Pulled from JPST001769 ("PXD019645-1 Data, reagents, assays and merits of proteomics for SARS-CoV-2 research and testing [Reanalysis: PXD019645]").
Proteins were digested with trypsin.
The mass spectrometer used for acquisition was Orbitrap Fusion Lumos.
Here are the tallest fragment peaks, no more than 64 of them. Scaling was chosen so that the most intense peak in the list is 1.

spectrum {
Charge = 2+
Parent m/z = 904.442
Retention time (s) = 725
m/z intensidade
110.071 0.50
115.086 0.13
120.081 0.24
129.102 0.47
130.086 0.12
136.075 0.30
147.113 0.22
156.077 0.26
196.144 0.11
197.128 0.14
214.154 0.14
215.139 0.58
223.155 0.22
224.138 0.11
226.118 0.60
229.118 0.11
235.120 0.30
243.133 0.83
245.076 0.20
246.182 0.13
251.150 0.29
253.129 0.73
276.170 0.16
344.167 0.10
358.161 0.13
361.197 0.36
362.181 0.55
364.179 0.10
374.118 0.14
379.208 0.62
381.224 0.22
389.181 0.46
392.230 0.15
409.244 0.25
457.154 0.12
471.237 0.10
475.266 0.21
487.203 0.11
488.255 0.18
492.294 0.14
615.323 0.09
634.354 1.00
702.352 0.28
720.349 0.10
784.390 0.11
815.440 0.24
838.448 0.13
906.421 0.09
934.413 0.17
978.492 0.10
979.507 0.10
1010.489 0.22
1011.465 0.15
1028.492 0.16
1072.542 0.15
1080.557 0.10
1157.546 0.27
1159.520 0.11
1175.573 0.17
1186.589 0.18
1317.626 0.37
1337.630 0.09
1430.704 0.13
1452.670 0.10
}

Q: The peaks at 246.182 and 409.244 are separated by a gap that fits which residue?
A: Difference 163.062, in line with tyrosine (Y) (residue mass 163.063).

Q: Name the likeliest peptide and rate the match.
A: (-17.03)-QIHLM(+15.99)NSFGFPQYVK
Certainty: 0.99

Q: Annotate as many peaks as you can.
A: 110.071 -> imm(H), 120.081 -> imm(F), 129.102 -> y1-H2O+, 130.086 -> y1-NH3+, 136.075 -> imm(Y), 147.113 -> y1+, 197.128 -> a2+, 246.182 -> y2+, 362.181 -> b3+, 389.181 -> int. PQY, 409.244 -> y3+, 475.266 -> b4+, 634.354 -> y5+, 838.448 -> y7+, 1072.542 -> y9+, 1186.589 -> y10+

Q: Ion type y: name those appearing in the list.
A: y1, y2, y3, y5, y7, y9 and y10.